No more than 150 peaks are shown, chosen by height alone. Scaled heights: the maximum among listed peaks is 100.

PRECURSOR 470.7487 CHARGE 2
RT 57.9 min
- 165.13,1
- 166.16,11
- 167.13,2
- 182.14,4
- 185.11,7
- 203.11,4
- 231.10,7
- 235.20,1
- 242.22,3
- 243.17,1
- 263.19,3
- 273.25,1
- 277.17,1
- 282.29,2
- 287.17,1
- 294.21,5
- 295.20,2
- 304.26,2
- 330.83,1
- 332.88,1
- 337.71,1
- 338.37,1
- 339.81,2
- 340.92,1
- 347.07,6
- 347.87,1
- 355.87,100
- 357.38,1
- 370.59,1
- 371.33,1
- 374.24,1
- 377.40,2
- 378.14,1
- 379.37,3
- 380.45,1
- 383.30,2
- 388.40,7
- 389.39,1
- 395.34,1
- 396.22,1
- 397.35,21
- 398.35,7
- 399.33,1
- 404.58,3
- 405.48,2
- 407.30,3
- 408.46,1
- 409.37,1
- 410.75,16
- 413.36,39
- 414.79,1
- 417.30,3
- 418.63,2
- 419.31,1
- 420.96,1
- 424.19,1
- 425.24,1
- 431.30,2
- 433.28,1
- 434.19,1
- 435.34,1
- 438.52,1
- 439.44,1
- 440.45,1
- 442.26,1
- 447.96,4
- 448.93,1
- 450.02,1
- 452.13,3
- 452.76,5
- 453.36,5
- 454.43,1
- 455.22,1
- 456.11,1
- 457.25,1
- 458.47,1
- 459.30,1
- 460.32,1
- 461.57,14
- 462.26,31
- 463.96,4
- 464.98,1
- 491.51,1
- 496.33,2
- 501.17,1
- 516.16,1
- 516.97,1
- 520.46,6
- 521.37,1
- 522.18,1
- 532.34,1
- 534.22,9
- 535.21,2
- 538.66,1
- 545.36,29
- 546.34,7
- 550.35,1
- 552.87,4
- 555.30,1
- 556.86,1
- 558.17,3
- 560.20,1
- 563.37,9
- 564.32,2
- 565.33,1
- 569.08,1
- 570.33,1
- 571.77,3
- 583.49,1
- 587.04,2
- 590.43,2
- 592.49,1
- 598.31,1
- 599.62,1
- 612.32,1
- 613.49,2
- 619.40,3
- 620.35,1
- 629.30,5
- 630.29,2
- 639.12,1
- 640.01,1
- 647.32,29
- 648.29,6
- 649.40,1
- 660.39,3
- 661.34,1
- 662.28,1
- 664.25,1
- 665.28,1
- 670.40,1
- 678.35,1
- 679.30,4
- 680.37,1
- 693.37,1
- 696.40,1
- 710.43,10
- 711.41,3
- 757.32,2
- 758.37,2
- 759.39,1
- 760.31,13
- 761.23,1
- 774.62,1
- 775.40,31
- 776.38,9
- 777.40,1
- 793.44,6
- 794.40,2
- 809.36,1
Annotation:
166.16 → y1
294.21 → y2
407.30 → y3
563.37 → y4
710.43 → y5
355.87 → y5(2+)
413.36 → y6(2+)
231.10 → b2
534.22 → b4
647.32 → b5
775.40 → b6
545.36 → y4-H2O
629.30 → b5-H2O
203.11 → a2
461.57 → parent-H2O(2+)
408.46 → y3 13C
535.21 → b4 13C
564.32 → y4 13C
630.29 → b5-H2O 13C
648.29 → b5 13C
711.41 → y5 13C
776.38 → b6 13C
Leading candidate: DDFRIKF
Posterior probability: 0.50
Other contenders: DDFRLKF (confidence 0.50)
These differ only by I and L, which have the same mass.
Neutral mass: 939.483 Da

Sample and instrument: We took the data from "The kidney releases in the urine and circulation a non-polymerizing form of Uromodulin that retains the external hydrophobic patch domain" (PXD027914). The sample originates from Homo sapiens. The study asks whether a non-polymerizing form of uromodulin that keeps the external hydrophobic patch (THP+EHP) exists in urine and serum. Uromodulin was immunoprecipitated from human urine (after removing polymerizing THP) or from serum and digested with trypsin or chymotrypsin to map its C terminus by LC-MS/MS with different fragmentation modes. Immunoprecipitation with anti-THP+EHP antibody; urea denaturation, TCEP reduction, chloroacetamide alkylation, PNGase F deglycosylation, trypsin/LysC or chymotrypsin digestion, C18 cleanup; Orbitrap Fusion Lumos (CID or EThcD) or Exploris 480 with FAIMS. Experimental condition: method: Orbitrap Fusion Lumos, chymotrypsin digest, CID. The protease here was chymotrypsin. Note that fragmentation was by CID. MS2 resolution: low (0.5 m/z tolerance).